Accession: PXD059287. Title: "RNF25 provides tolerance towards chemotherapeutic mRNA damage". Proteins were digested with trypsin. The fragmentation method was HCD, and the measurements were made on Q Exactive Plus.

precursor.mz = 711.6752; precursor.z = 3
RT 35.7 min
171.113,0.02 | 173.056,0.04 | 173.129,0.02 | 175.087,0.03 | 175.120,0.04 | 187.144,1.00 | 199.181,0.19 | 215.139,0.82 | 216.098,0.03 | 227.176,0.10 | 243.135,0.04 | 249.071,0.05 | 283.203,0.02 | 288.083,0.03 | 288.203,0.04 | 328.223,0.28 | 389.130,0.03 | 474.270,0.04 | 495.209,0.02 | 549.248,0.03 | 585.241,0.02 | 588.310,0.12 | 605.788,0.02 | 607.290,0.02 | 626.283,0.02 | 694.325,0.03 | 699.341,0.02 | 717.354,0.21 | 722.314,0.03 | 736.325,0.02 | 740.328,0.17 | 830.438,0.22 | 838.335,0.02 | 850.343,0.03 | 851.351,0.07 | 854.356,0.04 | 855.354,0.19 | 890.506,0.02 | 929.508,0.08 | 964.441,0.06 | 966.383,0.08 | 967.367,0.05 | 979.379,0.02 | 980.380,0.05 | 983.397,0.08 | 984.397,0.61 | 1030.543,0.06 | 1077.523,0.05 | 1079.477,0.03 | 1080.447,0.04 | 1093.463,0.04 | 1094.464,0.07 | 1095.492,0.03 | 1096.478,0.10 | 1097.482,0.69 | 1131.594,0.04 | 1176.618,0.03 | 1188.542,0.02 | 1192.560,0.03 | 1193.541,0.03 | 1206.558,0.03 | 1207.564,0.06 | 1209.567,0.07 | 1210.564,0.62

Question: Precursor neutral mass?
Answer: Computed: 2132.004 Da. Method: (m/z − 1.00728) × 3.

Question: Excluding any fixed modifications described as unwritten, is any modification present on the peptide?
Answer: Yes, it bears a diglycine remnant of ubiquitin on K8.

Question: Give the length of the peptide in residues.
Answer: A total of 18 residues.

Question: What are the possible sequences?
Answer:
* GDDTDQQK[GG]TTVIENGEIR | 0.99

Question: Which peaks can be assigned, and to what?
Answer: y1 = 175.120; y2 = 288.203; y4 = 474.270; y5 = 588.310; y6 = 717.354; y7 = 830.438; y8 = 929.508; y9 = 1030.543; y10 = 1131.594; b2 = 173.056; b3 = 288.083; b4 = 389.130; y6-H2O = 699.341; b8-H2O = 984.397